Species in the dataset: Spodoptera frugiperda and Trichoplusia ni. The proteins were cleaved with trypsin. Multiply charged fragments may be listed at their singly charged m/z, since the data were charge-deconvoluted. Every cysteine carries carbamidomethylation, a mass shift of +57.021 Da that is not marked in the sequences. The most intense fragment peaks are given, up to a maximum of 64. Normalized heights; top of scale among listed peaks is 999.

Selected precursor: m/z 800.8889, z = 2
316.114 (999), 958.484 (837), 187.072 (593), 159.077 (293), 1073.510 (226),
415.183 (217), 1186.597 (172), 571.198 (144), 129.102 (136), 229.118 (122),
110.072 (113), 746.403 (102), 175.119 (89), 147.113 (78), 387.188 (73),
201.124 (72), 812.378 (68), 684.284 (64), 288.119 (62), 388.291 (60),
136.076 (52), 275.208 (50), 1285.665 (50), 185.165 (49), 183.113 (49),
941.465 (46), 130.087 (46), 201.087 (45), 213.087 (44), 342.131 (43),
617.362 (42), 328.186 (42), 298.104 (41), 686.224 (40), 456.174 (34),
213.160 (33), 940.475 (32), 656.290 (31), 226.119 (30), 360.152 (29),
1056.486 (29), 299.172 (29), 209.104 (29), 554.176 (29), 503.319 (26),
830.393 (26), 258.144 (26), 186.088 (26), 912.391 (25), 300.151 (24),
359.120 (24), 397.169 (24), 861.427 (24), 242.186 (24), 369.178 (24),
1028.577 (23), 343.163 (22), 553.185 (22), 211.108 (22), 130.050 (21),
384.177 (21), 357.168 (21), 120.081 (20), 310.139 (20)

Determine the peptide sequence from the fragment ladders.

Precursor (2+) at m/z 800.8889: neutral mass 1599.763 Da.

y ladder from the C-terminus, baseline water + proton = 19.018:
y1 147.113: +128.095 = K
y2 275.208: +128.095 = K
y3 388.291: +113.083 = L/I
y4 503.319: +115.028 = D
y5 617.362: +114.043 = N
y6 746.403: +129.041 = E
y7 861.427: +115.024 = D
y8 958.484: +97.057 = P
y9 1073.510: +115.026 = D
y10 1186.597: +113.087 = L/I
y11 1285.665: +99.068 = V
Remainder from the last y ion to MH+: 315.11 = a gap consistent with E + W

b ions read from the N-terminal end; the starting point is a proton (1.007):
b ion 187.072: +186.065 = a gap consistent with W, or A + D, or E + G
b ion 316.114: +129.042 = E
b ion 415.183: +99.069 = V

Sequence with mass gaps: [186.065 Da]EVLDPDENDLKK. L is written for L/I.

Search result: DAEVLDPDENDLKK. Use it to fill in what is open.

186.065 = DA (calculated 186.064)
Peptide mass: 1599.763 Da (calculated).

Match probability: 0.99
Assignments: {"y1-H2O": 129.102, "y1-NH3": 130.087, "y1": 147.113, "a2": 159.077, "int(VL-CO)": 185.165, "b2": 187.072, "int(AE)": 201.087, "int(EV-CO)": 201.124, "int(EV-H2O)": 211.108, "int(DP)": 213.087, "int(VL)": 213.160, "int(EV)": 229.118, "int(LK)": 242.186, "y2": 275.208, "a3": 288.119, "b3-H2O": 298.104, "b3": 316.114, "int(VLD)": 328.186, "int(PDE)": 342.131, "int(NDL)": 343.163, "int(DEN)": 359.120, "a4": 387.188, "y3": 388.291, "b4-H2O": 397.169, "b4": 415.183, "int(PDEN)": 456.174, "y4": 503.319, "int(PDEND)": 571.198, "y5": 617.362, "int(PDENDL)": 684.284, "y6": 746.403, "y7": 861.427, "y8-H2O": 940.475, "y8-NH3": 941.465, "y8": 958.484, "y9-NH3": 1056.486, "y9": 1073.510, "y10": 1186.597, "y11": 1285.665}